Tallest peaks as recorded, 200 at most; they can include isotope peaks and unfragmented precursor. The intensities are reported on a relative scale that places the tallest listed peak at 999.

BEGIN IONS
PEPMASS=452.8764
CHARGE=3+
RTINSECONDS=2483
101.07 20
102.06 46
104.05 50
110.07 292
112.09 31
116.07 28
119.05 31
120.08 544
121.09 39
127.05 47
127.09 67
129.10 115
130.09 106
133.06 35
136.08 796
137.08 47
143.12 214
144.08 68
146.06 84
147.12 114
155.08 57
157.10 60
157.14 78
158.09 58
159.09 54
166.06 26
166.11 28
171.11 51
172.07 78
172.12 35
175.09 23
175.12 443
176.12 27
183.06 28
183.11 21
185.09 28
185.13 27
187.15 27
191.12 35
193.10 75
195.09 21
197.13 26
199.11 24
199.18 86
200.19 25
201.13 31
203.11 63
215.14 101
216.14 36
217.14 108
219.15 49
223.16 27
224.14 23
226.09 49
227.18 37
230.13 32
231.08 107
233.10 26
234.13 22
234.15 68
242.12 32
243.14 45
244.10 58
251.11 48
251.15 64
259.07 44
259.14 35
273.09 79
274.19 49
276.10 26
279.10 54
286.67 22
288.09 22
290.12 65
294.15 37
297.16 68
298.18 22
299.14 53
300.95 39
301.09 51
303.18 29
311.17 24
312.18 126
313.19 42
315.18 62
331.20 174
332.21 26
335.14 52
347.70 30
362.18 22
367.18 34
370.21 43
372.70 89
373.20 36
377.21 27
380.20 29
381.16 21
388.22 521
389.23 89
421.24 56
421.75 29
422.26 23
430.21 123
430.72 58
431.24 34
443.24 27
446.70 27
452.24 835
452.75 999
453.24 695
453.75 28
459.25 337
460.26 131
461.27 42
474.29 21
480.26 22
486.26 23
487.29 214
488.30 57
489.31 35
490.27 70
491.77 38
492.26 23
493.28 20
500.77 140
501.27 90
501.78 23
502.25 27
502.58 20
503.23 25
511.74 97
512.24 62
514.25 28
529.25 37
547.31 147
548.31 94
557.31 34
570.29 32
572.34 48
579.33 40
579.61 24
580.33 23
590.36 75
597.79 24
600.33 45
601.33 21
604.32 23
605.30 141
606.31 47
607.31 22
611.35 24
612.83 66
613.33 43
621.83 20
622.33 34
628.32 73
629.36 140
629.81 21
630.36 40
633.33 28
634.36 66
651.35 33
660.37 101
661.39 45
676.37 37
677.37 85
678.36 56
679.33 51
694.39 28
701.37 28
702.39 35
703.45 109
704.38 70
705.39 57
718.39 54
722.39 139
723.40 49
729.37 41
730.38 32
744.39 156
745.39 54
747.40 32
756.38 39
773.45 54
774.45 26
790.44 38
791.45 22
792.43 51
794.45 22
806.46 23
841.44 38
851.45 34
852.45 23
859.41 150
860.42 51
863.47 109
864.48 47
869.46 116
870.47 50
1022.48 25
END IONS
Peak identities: 175.12 (y1 +R) | 312.18 (y2 +H) | 459.25 (y3 +F) | 230.13 (y3^2+) | 572.34 (y4 +I) | 286.67 (y4^2+) | 629.36 (y5 +G) | 315.18 (y5^2+) | 744.39 (y6 +N[Deamidated]) | 372.70 (y6^2+) | 859.41 (y7 +D) | 430.21 (y7^2+) | 1022.48 (y8 +Y) | 511.74 (y8^2+) | 172.07 (b2 +NG) | 335.14 (b3 +Y) | 158.09 (y1-17) | 503.23 (y8-17^2+) | 144.08 (a2) | 288.09 (DN[Deamidated]G internal) | 110.07 (immonium H) | 112.09 (immonium R-17) | 120.08 (immonium F) | 136.08 (immonium Y) | 121.09 (immonium F isotope) | 137.08 (immonium Y isotope) | 176.12 (y1 isotope) | 313.19 (y2 isotope) | 373.20 (y6^2+ isotope) | 512.24 (y8^2+ isotope) | 630.36 (y5 isotope) | 745.39 (y6 isotope) | 860.42 (y7 isotope)
First choice: NGYYDN[Deamidated]GIFHR
Confidence: confident
Other contenders: none found
Elemental formula: C61H81N17O19
Theoretical neutral mass: 1355.5895 Da
Explained intensity: 27%
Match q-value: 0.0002
Residues whose order the peaks leave open: N1-G2

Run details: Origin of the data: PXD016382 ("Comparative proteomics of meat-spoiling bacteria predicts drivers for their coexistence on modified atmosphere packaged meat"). Experimental condition: material: bacterial cells; medium: meat simulation medium; time: exponential growth phase. Proteins were proteolysed with trypsin. Setup: Q Exactive HF-X, HCD.